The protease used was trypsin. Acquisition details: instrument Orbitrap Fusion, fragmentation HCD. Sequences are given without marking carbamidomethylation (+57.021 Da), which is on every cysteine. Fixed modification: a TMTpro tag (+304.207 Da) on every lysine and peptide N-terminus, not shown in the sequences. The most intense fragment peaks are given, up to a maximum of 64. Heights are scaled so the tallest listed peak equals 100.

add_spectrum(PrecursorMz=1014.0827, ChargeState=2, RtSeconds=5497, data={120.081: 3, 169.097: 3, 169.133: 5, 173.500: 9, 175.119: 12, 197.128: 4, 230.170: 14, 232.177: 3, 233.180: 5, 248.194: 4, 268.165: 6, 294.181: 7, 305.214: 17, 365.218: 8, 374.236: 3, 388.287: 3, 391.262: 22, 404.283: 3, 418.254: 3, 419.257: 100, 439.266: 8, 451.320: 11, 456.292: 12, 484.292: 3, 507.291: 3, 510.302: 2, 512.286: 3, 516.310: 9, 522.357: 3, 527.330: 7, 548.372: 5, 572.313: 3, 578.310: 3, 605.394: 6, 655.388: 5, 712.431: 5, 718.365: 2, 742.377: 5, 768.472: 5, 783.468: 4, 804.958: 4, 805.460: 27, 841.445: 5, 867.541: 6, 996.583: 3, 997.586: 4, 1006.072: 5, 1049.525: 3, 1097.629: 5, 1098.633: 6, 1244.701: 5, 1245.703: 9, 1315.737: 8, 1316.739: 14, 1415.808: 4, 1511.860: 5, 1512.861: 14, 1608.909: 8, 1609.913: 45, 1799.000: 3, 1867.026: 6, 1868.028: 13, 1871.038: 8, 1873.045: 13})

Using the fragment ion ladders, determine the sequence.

Charge 2+ and m/z 1014.0827 put the neutral mass of the precursor at 2026.151 Da.

y ladder (C-terminus first), start = water + proton (19.018):
y1 175.119: +156.101 = R
y? 456.292: +281.173 = residues left unassigned
y? 527.330: +71.038 = A
y? 655.388: +128.058 = Q
y? 768.472: +113.084 = L/I
y? 867.541: +99.069 = V
y? 996.583: +129.042 = E
y? 1097.629: +101.046 = T
y? 1244.701: +147.072 = F
y? 1315.737: +71.036 = A
y? 1511.860: +196.123 = a gap (could be P + V, in either order)
y? 1608.909: +97.049 = P
Step from the last y ion to MH+: 418.25 = N with the terminal +304.21

Starting from a proton (1.007), the b series reads from the N-terminus:
b1 419.257: +418.250 = N with the terminal +304.21
b2 516.310: +97.053 = P
b4 712.431: +196.121 = a gap (could be P + V, in either order)
b5 783.468: +71.037 = A

Putting the steps together: NP[gap 196.121]AFTEVLQA[gap 281.173]R. This is not a full sequence. Read L as L or I.

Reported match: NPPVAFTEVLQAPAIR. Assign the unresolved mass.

196.121 Da is PV, whose residues add up to 196.121.
281.173 Da is PAI, whose residues add up to 281.174.
Total: 2026.154 Da calculated, 2026.151 Da from the precursor.

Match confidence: very strong
Fragment ions: {"175.12": "y1", "456.29": "y4", "527.33": "y5", "655.39": "y6", "768.47": "y7", "867.54": "y8", "996.58": "y9", "1097.63": "y10", "1244.70": "y11", "1315.74": "y12", "1511.86": "y14", "1608.91": "y15", "804.96": "y15^2+", "419.26": "b1", "516.31": "b2", "712.43": "b4", "783.47": "b5", "439.27": "y4-NH3", "510.30": "y5-NH3", "391.26": "a1", "169.10": "int(AP)", "169.13": "int(PV-CO)", "197.13": "int(PV)", "268.17": "int(PVA)", "294.18": "int(PPV)", "365.22": "int(PPVA)", "512.29": "int(PPVAF)", "120.08": "imm. F", "305.21": "cleaved tag", "1098.63": "y10 iso1"}